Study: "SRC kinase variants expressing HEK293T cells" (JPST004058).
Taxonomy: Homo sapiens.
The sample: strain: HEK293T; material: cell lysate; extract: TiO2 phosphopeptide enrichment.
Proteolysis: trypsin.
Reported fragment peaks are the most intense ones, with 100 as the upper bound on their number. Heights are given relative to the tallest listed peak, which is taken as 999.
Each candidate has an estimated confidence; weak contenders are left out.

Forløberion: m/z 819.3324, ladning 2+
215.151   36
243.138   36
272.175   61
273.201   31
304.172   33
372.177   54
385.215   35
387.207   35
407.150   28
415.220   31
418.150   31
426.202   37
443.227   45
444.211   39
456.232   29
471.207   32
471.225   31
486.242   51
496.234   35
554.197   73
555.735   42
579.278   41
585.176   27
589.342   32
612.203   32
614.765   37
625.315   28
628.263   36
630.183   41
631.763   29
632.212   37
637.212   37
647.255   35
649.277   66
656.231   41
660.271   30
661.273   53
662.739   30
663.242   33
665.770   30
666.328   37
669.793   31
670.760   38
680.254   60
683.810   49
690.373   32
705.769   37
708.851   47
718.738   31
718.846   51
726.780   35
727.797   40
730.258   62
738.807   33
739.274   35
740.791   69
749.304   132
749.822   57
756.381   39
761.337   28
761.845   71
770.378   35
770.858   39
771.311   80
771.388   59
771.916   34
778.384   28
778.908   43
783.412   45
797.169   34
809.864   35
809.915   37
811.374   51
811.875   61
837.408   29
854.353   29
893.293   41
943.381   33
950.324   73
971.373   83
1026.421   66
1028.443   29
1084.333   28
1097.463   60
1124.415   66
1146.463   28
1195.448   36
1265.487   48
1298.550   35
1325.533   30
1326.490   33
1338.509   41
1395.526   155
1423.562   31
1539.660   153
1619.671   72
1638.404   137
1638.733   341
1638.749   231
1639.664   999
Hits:
#1 EIAEAY[+79.9663]DVLS[+79.9663]DPR (90%)
PTMs: phosphorylation on Y6 and phosphorylation on S10
Elemental formula: C64H102N16O30P2
Precursor error: +4.8 ppm
Explained intensity: 15%
Bonds covered: 7 of 12
From protein: DnaJ homolog subfamily B member 1 (DNAJB1, P25685)
Position in protein: 47-59
Species: Homo sapiens
Measured neutral mass: 1636.650 Da
Annotation: 1395.526 y11, 971.373 b8, 554.197 y4, 1026.421 y8-H3PO4, 1124.415 y8, 649.277 y5-H2O, 272.175 y2, 1097.463 y9-H3PO4, 783.412 y7-H3PO4, 243.138 b2, 1195.448 y9, 496.234 b5-H2O, 739.274 b6-H2O, 943.381 a8, 663.242 y10^2+i, 662.739 y10^2